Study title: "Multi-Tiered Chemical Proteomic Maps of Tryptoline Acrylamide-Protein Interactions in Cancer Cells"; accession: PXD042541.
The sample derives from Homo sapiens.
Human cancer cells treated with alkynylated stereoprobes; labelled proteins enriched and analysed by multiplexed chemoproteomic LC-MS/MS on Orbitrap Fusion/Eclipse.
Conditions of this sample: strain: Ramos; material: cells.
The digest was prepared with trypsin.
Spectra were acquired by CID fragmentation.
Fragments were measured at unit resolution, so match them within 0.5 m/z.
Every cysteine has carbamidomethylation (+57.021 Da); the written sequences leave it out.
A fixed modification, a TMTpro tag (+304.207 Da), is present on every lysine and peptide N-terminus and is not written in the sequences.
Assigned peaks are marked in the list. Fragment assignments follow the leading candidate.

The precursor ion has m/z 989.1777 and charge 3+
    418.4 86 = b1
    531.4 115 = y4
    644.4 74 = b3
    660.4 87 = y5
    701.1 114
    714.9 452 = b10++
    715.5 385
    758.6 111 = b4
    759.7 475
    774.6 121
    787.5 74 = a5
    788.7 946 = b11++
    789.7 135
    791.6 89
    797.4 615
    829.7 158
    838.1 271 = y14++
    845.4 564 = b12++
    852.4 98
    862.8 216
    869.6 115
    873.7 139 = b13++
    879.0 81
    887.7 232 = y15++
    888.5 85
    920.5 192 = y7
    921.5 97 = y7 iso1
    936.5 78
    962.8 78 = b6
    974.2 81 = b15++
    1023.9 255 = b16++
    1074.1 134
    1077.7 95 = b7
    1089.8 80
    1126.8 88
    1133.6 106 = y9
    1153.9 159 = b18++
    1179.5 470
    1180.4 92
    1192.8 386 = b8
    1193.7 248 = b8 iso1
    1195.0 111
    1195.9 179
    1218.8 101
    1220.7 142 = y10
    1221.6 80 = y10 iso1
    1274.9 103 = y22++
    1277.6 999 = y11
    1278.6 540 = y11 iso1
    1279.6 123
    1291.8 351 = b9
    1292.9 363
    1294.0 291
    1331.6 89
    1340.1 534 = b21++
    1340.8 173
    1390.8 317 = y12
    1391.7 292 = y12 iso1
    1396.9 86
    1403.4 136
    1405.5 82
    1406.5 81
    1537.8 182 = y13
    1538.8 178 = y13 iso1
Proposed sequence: LLLNGFDDVHFLGSNVMEEQDLR
Conf.: almost certain
PTMs: only the fixed ones
Chemical formula: C125[13C]7H206N32[15N]2O41S
Error: +4.6 ppm
Share of listed intensity explained: 61%
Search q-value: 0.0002
Protein: Ankyrin repeat and SAM domain-containing protein 1A (ANKS1A, Q92625)
Protein positions: 717-739
Observed mass: 2964.511 Da